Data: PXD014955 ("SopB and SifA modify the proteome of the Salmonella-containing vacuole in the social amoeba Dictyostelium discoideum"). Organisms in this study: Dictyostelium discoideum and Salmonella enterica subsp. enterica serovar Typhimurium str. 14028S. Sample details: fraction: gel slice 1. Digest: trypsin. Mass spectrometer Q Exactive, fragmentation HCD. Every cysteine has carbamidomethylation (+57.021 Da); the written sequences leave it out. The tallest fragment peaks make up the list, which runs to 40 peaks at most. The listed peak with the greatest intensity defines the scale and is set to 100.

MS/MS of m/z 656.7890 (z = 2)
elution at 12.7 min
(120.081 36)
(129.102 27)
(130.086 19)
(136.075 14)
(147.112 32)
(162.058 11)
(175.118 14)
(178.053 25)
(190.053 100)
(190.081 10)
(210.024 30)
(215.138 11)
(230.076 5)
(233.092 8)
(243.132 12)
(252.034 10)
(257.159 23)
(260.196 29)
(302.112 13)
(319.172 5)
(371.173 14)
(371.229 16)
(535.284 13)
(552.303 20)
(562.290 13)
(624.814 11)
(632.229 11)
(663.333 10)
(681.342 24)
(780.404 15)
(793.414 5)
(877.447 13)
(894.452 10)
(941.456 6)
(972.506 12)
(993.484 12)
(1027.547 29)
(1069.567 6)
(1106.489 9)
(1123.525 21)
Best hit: [Acetyl]-M[Oxidation]DNNVEYELK
Probability: 0.99
Precursor mass error: -1.4 ppm | Bond coverage: 7 of 9 | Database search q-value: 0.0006 | Source protein: ABC transporter G family member 9 (abcG9, Q8T683) | Location: 1-10
Peak annotations:
(120.081 36) unknown
(129.102 27) y1-H2O
(130.086 19) y1-NH3
(136.075 14) Y immonium
(147.112 32) y1
(162.058 11) a1
(175.118 14) unknown
(178.053 25) unknown
(190.053 100) b1
(190.081 10) unknown
(210.024 30) unknown
(215.138 11) internal-EL-CO
(230.076 5) internal-DN
(233.092 8) unknown
(243.132 12) internal-EL
(252.034 10) unknown
(257.159 23) unknown
(260.196 29) y2
(302.112 13) unknown
(319.172 5) unknown
(371.173 14) unknown
(371.229 16) y3-H2O
(535.284 13) unknown
(552.303 20) y4
(562.290 13) unknown
(624.814 11) unknown
(632.229 11) b5
(663.333 10) y5-H2O
(681.342 24) y5
(780.404 15) y6
(793.414 5) unknown
(877.447 13) unknown
(894.452 10) y7
(941.456 6) unknown
(972.506 12) unknown
(993.484 12) unknown
(1027.547 29) unknown
(1069.567 6) unknown
(1106.489 9) y9-NH3
(1123.525 21) y9